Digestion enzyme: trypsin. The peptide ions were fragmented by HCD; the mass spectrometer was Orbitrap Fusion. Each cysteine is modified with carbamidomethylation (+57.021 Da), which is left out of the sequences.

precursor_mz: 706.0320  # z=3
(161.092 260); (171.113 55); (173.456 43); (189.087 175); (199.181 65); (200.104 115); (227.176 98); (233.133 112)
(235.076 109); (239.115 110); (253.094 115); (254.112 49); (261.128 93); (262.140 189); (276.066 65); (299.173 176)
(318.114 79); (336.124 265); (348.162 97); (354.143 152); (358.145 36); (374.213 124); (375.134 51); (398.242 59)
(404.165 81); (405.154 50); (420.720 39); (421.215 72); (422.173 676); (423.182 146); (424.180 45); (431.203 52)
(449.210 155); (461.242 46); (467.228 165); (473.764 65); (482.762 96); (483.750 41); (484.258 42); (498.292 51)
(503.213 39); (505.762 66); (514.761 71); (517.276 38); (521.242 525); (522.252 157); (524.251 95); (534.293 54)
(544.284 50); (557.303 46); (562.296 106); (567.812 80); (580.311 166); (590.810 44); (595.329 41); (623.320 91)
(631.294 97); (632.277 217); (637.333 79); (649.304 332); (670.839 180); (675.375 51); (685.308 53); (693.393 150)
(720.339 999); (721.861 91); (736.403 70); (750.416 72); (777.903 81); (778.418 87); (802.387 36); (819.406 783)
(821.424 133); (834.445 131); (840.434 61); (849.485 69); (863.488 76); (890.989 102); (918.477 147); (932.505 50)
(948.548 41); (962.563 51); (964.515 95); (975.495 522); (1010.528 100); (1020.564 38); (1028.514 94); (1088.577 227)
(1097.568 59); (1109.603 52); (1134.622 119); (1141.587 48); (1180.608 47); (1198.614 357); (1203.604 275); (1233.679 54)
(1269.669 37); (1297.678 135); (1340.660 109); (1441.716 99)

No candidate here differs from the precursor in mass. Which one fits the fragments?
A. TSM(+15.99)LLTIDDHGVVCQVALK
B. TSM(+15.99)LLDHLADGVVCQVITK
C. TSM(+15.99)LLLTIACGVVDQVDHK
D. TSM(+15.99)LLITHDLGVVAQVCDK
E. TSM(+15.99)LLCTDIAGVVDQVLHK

(D)

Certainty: 0.99
Matched peaks: 161.092 = a2; 171.113 = LG internal; 189.087 = b2; 199.181 = LL-CO internal; 200.104 = AQ internal; 227.176 = LL internal; 235.076 = SM(+15.99) internal; 239.115 = TH internal; 253.094 = HD internal; 261.128 = y4++; 262.140 = y2; 276.066 = CD internal; 299.173 = VAQ internal; 318.114 = b3-H2O; 336.124 = b3; 348.162 = SM(+15.99)L internal; 354.143 = THD internal; 374.213 = M(+15.99)LL internal; 375.134 = VCD internal; 398.242 = VVAQ internal; 404.165 = y3-H2O; 421.215 = a4; 422.173 = y3; 431.203 = b4-H2O; 449.210 = b4; 461.242 = SM(+15.99)LL internal; 467.228 = ITHD internal; 498.292 = b5-CH4SO; 505.762 = b9-H2O++; 514.761 = b9++; 521.242 = y4; 544.284 = b5-H2O; 562.296 = b5; 590.810 = b11-H2O++; 631.294 = y5-H2O; 632.277 = y5-NH3; 649.304 = y5; 670.839 = y12++; 675.375 = b6; 720.339 = y6; 777.903 = y14++; 802.387 = y7-NH3; 819.406 = y7; 834.445 = y15++; 849.485 = b8-CH4SO; 890.989 = y16++; 918.477 = y8; 932.505 = y17-CH4SO++; 964.515 = y17++; 975.495 = y9; 1028.514 = b9; 1088.577 = y10; 1134.622 = b11-CH4SO; 1141.587 = b10; 1180.608 = b11-H2O; 1198.614 = b11; 1203.604 = y11; 1297.678 = b12; 1340.660 = y12; 1441.716 = y13